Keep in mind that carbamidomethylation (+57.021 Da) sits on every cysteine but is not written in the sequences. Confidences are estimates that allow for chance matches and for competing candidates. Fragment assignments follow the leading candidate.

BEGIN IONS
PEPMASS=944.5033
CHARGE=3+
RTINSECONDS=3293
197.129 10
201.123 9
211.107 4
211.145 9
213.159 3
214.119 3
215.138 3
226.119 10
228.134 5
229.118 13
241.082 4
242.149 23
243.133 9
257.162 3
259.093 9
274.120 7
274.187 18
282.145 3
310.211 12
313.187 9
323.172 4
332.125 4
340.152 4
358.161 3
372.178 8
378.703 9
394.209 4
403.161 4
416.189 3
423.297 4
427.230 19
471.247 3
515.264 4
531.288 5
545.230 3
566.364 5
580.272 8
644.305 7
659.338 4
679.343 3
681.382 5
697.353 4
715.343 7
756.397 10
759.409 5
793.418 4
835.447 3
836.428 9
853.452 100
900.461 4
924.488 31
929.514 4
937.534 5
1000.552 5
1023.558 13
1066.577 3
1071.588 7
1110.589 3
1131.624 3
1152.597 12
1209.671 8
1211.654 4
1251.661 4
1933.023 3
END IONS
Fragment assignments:
274.19  y2
531.29  y5
659.34  y6
756.40  y7
378.70  y7^2
853.45  y8
427.23  y8^2
924.49  y9
1023.56  y10
1152.60  y11
1251.66  y12
242.15  b3
515.26  b5
644.31  b6
715.34  b7
900.46  b9
1110.59  b11
1209.67  b12
257.16  y2-NH3
835.45  y8-H2O
836.43  y8-NH3
201.12  internal-EV-CO
211.11  internal-EV-H2O
211.15  internal-PL
213.16  internal-LV
215.14  internal-IE-CO
226.12  internal-PQ
229.12  internal-EV
241.08  internal-EE-H2O
243.13  internal-IE
259.09  internal-EE
274.12  internal-SW
310.21  internal-PLV
323.17  internal-PPQ
340.15  internal-EEV-H2O
358.16  internal-EEV
372.18  internal-IEE
394.21  internal-APPQ
403.16  internal-SWE
423.30  internal-PLVI
471.25  internal-VIEE
580.27  internal-PPQAGE
681.38  internal-PLVIEE
Peptide: AAVSWEAGKPLVIEEVEVAPPQAGEVR, very strong
Chemical formula: C127H203N33O40 | Theoretical neutral mass: 2830.4865 Da | Share of listed intensity explained: 82% | Bonds covered: 16 of 26

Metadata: The digestion used trypsin. MS2 fragmentation method: HCD.